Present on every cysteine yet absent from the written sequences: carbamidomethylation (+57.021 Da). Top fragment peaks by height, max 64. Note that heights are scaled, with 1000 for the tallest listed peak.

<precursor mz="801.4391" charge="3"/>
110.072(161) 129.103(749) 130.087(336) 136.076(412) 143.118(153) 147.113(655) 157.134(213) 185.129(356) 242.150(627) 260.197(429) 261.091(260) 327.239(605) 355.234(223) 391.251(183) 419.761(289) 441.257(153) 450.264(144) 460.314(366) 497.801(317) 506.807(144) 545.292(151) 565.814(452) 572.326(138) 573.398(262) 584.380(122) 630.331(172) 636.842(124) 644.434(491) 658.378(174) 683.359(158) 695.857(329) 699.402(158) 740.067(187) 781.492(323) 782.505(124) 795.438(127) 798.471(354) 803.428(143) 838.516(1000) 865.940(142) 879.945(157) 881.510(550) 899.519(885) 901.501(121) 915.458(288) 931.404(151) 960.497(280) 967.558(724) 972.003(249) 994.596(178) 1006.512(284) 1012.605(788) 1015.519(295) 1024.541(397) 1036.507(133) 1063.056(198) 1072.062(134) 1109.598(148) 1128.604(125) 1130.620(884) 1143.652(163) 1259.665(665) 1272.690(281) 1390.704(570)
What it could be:
- LAGIKTDVTIMEYEGHALSLLK: 0.99
Modified residues: none
Molecular formula: C108H180N26O33S
Calculated monoisotopic mass: 2401.2927 Da
Matched intensity: 93%
Backbone bonds with an ion: 20 of 21
Protein match: Ceramide kinase-like protein (CERKL, Q49MI3)
Protein positions: 196-217
Protein's organism: Homo sapiens
Measured neutral mass: 2401.295 Da
Assigned peaks:
| m/z | ion |
|---|---|
| 147.113 | y1 |
| 260.197 | y2 |
| 460.314 | y4 |
| 573.398 | y5 |
| 644.434 | y6 |
| 781.492 | y7 |
| 391.251 | y7++ |
| 838.516 | y8 |
| 419.761 | y8++ |
| 967.558 | y9 |
| 1130.620 | y10 |
| 565.814 | y10++ |
| 1259.665 | y11 |
| 630.331 | y11++ |
| 1390.704 | y12 |
| 695.857 | y12++ |
| 960.497 | y17++ |
| 1024.541 | y18++ |
| 1109.598 | y20++ |
| 740.067 | y20+++ |
| 185.129 | b2 |
| 242.150 | b3 |
| 355.234 | b4 |
| 584.380 | b6 |
| 699.402 | b7 |
| 798.471 | b8 |
| 899.519 | b9 |
| 450.264 | b9++ |
| 1012.605 | b10 |
| 506.807 | b10++ |
| 1143.652 | b11 |
| 572.326 | b11++ |
| 1272.690 | b12 |
| 636.842 | b12++ |
| 879.945 | b16++ |
| 915.458 | b17++ |
| 972.003 | b18++ |
| 1015.519 | b19++ |
| 1072.062 | b20++ |
| 1128.604 | b21++ |
| 129.103 | y1-H2O |
| 130.087 | y1-NH3 |
| 881.510 | b9-H2O |
| 441.257 | b9-H2O++ |
| 994.596 | b10-H2O |
| 497.801 | b10-H2O++ |
| 1006.512 | b19-H2O++ |
| 1063.056 | b20-H2O++ |
| 157.134 | a2 |
| 327.239 | a4 |
| 795.438 | parent-H2O+++ |
| 261.091 | int ME |
| 110.072 | imm. H |
| 136.076 | imm. Y |

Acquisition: Sample origin: Homo sapiens. Enzyme used for proteolysis: trypsin. Fragmentation mode: HCD.